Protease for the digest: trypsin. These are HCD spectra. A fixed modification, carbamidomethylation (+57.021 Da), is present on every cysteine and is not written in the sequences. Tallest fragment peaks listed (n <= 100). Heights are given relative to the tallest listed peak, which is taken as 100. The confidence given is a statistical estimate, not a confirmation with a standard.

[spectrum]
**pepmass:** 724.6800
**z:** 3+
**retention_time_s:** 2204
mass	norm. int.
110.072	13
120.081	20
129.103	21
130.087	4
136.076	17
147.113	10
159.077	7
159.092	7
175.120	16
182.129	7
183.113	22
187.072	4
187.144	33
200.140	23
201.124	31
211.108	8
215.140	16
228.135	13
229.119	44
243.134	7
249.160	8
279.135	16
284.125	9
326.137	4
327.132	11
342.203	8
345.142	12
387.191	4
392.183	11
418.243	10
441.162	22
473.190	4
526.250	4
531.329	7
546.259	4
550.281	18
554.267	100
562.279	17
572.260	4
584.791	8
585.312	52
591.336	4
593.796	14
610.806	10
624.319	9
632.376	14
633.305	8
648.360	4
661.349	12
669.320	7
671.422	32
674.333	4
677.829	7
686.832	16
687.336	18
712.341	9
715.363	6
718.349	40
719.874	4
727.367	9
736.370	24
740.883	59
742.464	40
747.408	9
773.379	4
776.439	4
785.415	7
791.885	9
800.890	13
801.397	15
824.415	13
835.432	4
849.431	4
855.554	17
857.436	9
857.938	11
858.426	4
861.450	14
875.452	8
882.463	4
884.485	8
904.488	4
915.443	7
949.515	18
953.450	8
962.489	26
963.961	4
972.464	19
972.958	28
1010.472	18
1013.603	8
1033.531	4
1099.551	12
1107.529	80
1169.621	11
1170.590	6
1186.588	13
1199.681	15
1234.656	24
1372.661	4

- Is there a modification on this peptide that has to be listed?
  Yes: deamidation on Q1.

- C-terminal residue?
  Arginine, written R.

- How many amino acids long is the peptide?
  A total of 19 residues.

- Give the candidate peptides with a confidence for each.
  - Q(+0.98)VDDLEVWSHTNDTIGSVR: very strong

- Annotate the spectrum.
  175.120 -> y1 | 418.243 -> y4 | 531.329 -> y5 | 632.376 -> y6 | 747.408 -> y7 | 861.450 -> y8 | 962.489 -> y9 | 1099.551 -> y10 | 550.281 -> y10++ | 1186.588 -> y11 | 593.796 -> y11++ | 1372.661 -> y12 | 686.832 -> y12++ | 736.370 -> y13++ | 800.890 -> y14++ | 857.436 -> y15++ | 972.464 -> y17++ | 229.119 -> b2 | 572.260 -> b5 | 584.791 -> y11-H2O++ | 677.829 -> y12-H2O++ | 727.367 -> y13-H2O++ | 791.885 -> y14-H2O++ | 963.961 -> y17-NH3++ | 211.108 -> b2-H2O | 326.137 -> b3-H2O | 441.162 -> b4-H2O | 201.124 -> a2 | 342.203 -> int. LEV | 387.191 -> int. DTIG | 473.190 -> int. DDLE | 110.072 -> imm. H | 159.092 -> imm. W | 687.336 -> y12++ isotope | 801.397 -> y14++ isotope | 857.938 -> y15++ isotope | 972.958 -> y17++ isotope

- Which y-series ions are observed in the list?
  y1, y4, y5, y6, y7, y8, y9, y10, y11, y12, y13, y14, y15 and y17.